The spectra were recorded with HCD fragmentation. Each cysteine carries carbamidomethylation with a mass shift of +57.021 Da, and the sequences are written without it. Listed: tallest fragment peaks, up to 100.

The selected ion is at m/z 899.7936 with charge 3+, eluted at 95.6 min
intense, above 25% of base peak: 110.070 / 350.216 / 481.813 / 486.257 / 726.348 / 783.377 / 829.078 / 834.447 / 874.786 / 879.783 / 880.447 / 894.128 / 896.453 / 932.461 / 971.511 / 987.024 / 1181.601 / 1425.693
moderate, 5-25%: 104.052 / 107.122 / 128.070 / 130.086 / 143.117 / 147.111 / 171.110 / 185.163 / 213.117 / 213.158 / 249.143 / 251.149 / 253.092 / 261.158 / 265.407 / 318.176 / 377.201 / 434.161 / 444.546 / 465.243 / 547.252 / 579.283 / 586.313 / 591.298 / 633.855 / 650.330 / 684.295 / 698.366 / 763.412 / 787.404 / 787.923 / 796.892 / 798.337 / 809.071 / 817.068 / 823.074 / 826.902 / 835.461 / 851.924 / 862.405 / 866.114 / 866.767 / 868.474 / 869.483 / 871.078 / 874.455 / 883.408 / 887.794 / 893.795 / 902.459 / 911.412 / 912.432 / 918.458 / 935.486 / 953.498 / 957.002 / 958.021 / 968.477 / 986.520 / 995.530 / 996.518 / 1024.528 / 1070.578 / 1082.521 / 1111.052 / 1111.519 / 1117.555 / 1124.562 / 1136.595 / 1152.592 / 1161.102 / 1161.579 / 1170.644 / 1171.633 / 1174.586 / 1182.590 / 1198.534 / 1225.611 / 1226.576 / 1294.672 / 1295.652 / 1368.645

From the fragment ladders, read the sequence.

The precursor is at m/z 899.7936, its charge is 3+, and its neutral mass is 2696.359 Da.

For the y series, read from the C-terminus and start from water plus a proton (19.018):
y? 377.201: +358.183 = an unresolved gap
y? 650.330: +273.129 = tentatively C(+57.02) + L/I, or S + W, order unknown
y? 763.412: +113.082 = L/I
y? 834.447: +71.035 = A
y? 971.511: +137.064 = H
y? 1070.578: +99.067 = V
y? 1171.633: +101.055 = T
Delta mass, final y ion to intact peptide (MH+): 1525.73 = an unresolved gap

With a proton (1.007) as the starting point, the b ladder from the N-terminus reads:
b2 213.158: +212.151 = tentatively L/I + V, order unknown
b3 350.216: +137.058 = H
b4 465.243: +115.027 = D
b5 579.283: +114.040 = N
b6 726.348: +147.065 = F
b7 783.377: +57.029 = G
b8 896.453: +113.076 = L/I
b9 995.530: +99.077 = V
b10 1124.562: +129.032 = E
b11 1181.601: +57.039 = G
b12 1294.672: +113.071 = L/I
b13 1425.693: +131.021 = M

Between the cleavages of b 1425.693 and y 1171.633, by the precursor mass: 101.05 = T

Putting the steps together: {212.151}HDNFGLVEGLMTTVHAL{273.129}{358.183}. This is not a full sequence. Each L may be isoleucine.

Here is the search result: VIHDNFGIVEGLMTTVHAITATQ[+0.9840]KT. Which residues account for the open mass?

Gap 212.151 -> VI (212.152)
Gap 273.129 -> TAT (273.132)
Gap 358.183 -> Q[+0.9840]KT (358.185)
The whole peptide comes to 2696.384 Da, against 2696.359 measured.

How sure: confident, 99%
Assignments: {"y23 3+": 829.08, "imm(H)": 110.07, "b3": 350.22, "b8": 896.45, "y8": 834.45, "y9 2+": 486.26, "parent-NH3 3+": 894.13, "y9": 971.51, "y19 2+ isotope": 987.02, "b11": 1181.60, "b13": 1425.69, "b6": 726.35, "b17 2+": 932.46, "b7": 783.38, "b12": 1294.67, "y7": 763.41, "b4": 465.24, "b9": 995.53, "int. HD": 253.09, "a2": 185.16, "y22 2+": 1174.59, "parent-H2O 3+": 893.80, "b5": 579.28, "y19 2+": 986.52, "b19 2+": 1024.53, "y6": 650.33, "imm(M)": 104.05, "b10": 1124.56, "y24 3+": 866.77, "y10": 1070.58, "b23 2+": 1225.61, "y16 2+": 851.92, "y3": 377.20, "b11 2+": 591.30, "y11 2+": 586.31, "y11": 1171.63, "int. FGI": 318.18, "int. GI-CO": 143.12, "y18 2+": 958.02, "int. GI": 171.11, "y9-H2O": 953.50, "int. DNFG": 434.16, "int. IH": 251.15, "b22 2+": 1161.10, "b22-NH3 2+": 1152.59, "y15 2+": 787.40, "b2": 213.16}